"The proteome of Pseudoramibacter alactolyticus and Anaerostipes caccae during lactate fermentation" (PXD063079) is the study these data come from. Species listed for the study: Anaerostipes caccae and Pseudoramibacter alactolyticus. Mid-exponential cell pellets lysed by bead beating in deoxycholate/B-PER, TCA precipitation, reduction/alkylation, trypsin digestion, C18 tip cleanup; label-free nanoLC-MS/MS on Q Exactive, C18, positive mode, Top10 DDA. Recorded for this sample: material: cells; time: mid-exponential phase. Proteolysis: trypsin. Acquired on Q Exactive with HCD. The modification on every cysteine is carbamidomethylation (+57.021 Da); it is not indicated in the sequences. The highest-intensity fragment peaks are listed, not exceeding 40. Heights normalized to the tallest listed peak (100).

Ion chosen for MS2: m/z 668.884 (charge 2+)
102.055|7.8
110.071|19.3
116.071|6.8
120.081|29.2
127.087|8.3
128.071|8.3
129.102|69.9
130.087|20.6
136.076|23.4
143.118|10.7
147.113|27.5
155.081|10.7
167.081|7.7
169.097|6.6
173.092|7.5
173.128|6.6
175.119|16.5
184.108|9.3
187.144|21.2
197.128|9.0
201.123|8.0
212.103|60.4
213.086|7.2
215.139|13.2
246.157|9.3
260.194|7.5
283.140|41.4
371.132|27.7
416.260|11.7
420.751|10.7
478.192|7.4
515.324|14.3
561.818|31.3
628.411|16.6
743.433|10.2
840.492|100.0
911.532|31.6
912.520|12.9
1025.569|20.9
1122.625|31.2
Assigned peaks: 175.119 is y1, 246.157 is y2, 416.260 is y4, 515.324 is y5, 628.411 is y6, 743.433 is y7, 840.492 is y8, 420.751 is y8^2, 911.532 is y9, 1025.569 is y10, 1122.625 is y11, 561.818 is y11^2, 215.139 is b2, 197.128 is b2-18, 187.144 is a2, 169.097 is int(AP), 184.108 is int(PN-28), 212.103 is int(PN), 213.086 is int(PD), 283.140 is int(PNA)
Peptide matches: {"LTPNAPDIVAVAR": "almost certain, 99%"}
Modifications: none; Elemental formula: C59H101N17O18; Cleavages seen: 10 of 12; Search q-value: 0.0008; Protein's organism: Pseudoramibacter alactolyticus; Measured neutral mass: 1335.753 Da